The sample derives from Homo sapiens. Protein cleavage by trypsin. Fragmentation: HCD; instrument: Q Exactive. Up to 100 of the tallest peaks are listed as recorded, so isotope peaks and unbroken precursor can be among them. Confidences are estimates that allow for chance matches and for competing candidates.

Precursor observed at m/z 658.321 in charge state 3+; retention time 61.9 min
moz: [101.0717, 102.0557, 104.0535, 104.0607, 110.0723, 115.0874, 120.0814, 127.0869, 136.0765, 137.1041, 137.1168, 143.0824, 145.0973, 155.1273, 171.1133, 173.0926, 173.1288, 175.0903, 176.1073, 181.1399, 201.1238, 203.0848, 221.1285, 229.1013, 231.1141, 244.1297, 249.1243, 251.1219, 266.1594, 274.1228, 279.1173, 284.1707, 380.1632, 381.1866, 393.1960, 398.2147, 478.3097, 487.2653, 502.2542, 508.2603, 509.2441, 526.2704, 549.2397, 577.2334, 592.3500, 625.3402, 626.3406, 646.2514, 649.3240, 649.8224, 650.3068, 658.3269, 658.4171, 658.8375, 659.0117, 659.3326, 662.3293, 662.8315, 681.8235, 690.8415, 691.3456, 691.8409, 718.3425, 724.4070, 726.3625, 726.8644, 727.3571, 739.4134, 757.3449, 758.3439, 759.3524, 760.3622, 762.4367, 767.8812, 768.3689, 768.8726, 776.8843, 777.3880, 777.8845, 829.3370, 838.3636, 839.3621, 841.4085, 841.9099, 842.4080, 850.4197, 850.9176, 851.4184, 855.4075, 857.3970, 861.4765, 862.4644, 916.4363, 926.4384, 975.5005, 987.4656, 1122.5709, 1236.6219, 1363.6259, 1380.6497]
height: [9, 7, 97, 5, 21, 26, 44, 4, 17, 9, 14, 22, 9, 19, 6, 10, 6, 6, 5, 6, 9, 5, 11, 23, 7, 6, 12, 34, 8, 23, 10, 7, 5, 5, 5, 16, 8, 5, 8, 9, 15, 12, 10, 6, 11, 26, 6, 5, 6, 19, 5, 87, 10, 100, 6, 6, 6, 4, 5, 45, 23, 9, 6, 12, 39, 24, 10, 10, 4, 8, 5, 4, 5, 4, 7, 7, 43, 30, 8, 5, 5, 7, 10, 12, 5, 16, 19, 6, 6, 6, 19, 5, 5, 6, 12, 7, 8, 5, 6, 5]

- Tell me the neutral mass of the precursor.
  Neutral mass = 3 × (m/z − 1.00728) = 1971.941 Da.

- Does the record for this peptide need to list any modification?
  Yes, the peptide has a heavy SILAC label on K18.

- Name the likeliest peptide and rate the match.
  #1 AAMFTAGSNFNHVVQNEK[Label:13C(6)15N(2)] (confident, 99%)

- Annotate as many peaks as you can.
  immonium Q 101.0717 | immonium E 102.0557 | immonium M 104.0535 | immonium H 110.0723 | a2 115.0874 | immonium F 120.0814 | y1-H2O 137.1168 | b2 143.0824 | internal-TA-CO 145.0973 | y1 155.1273 | internal-TA 173.0926 | internal-AM-CO 175.0903 | internal-AM 203.0848 | internal-FT-CO 221.1285 | internal-FT-H2O 231.1141 | internal-FT 249.1243 | internal-MF-CO 251.1219 | y2-H2O 266.1594 | b3 274.1228 | internal-MF 279.1173 | y2 284.1707 | internal-MFT 380.1632 | y3-NH3 381.1866 | y3 398.2147 | y4-H2O 508.2603 | y4-NH3 509.2441 | y4 526.2704 | y5 625.3402 | y5 iso1 626.3406 | b7 650.3068 | y11++ 662.3293 | y11++ iso1 662.8315 | y12++ 690.8415 | y12++ iso1 691.3456 | y12++ iso2 691.8409 | y6 724.4070 | y13++ 726.3625 | y13++ iso1 726.8644 | y14-H2O++ 767.8812 | y14-NH3++ 768.3689 | y14-NH3++ iso1 768.8726 | y14++ 776.8843 | y14++ iso1 777.3880 | y14++ iso2 777.8845 | y15-H2O++ 841.4085 | y15-H2O++ iso1 841.9099 | y15-H2O++ iso2 842.4080 | y15++ 850.4197 | y15++ iso1 850.9176 | y15++ iso2 851.4184 | y7 861.4765 | y8 975.5005 | y9 1122.5709 | y10 1236.6219

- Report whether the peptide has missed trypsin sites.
  None were missed.